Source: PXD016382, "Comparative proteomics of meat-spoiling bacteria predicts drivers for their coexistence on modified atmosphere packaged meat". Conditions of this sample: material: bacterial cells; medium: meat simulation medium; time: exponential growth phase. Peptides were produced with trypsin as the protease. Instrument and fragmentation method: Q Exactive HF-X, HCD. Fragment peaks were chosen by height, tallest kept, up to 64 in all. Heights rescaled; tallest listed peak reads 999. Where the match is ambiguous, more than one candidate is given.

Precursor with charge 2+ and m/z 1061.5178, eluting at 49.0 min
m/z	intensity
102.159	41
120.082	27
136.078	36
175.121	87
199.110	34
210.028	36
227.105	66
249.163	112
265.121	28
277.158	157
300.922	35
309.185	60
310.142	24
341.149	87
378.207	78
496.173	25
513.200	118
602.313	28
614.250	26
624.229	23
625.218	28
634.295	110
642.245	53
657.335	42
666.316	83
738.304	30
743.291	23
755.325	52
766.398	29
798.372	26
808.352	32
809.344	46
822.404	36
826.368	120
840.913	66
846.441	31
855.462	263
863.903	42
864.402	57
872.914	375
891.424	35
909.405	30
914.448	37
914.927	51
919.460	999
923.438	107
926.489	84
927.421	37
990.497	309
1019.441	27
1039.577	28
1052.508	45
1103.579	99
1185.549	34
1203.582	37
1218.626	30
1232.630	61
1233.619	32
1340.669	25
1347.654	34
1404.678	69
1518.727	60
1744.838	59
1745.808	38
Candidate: IYTPENGDELAPGVNM(ox)MVR
Est. probability: 0.50
Next best: IYTPENGDELAPGVNMM(ox)VR (confidence 0.45)
The site of the modification is ambiguous.
Ion assignments, taking the likeliest candidate: 919.460 = y8, 872.914 = y16^2+, 990.497 = y9, 855.462 = y8-CH4SO, 277.158 = b2, 513.200 = int(PENGD), 249.163 = a2, 923.438 = y17^2+, 1103.579 = y10, 341.149 = int(PEN), 175.121 = y1, 666.316 = y5, 378.207 = b3, 1404.678 = y13, 227.105 = int(PE), 840.913 = y16-CH4SO^2+, 1232.630 = y11, 1518.727 = y14, 864.402 = y16-NH3^2+, 642.245 = int(PENGDE), 914.927 = y17-NH3^2+, 1052.508 = precursor-H2O^2+, 863.903 = y16-H2O^2+, 136.078 = Y immonium, 822.404 = y7, 199.110 = int(TP), 1185.549 = b11-H2O, 1347.654 = y12, 602.313 = y5-CH4SO, 1039.577 = y10-CH4SO, 265.121 = int(YT), 1019.441 = b9